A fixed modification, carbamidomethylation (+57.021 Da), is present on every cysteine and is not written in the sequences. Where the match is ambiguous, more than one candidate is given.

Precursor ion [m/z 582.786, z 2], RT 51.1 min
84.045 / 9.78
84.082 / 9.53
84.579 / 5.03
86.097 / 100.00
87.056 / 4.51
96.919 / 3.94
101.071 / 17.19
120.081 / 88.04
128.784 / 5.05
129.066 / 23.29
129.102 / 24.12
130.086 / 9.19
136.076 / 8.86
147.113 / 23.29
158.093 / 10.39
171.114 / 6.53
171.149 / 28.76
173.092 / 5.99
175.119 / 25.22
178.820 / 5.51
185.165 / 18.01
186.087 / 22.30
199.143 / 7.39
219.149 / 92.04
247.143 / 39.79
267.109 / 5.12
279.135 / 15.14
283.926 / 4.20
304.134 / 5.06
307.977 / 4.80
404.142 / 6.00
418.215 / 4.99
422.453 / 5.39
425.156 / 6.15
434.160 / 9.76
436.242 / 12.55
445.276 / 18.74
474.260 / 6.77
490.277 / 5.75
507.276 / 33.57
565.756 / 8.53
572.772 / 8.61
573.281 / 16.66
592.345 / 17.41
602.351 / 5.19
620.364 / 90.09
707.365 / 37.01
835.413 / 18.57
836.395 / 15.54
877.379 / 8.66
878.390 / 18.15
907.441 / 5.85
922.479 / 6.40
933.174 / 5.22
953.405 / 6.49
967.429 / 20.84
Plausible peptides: {"AGGGSQDFGAGLK": "99%"}
Chemical formula: C49H77N15O18
Calculated mass: 1163.5571 Da
Cleavages seen: 7 of 12
Residues whose order the peaks leave open: A1-G2, G4-S5, G9-L12
Fragment assignments: y(1) (147.11); y(5) (445.28); y(6) (592.35); y(7) (707.37); y(8)++ (418.22); b(2) (129.07); b(3) (186.09); y(1)-H2O (129.10); y(1)-NH3 (130.09); a(2) (101.07); a(3) (158.09); imm(Q-NH3) (84.05); imm(K-NH3) (84.08); imm(L/I) (86.10); imm(F) (120.08)

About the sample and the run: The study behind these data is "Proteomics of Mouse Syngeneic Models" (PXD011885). organism=Mus musculus. Sample conditions: strain: 4T1; tumor type: breast cancer; extract: membrane-enriched fraction. Proteolytic enzyme: trypsin. Fragmentation: HCD; instrument: Q Exactive.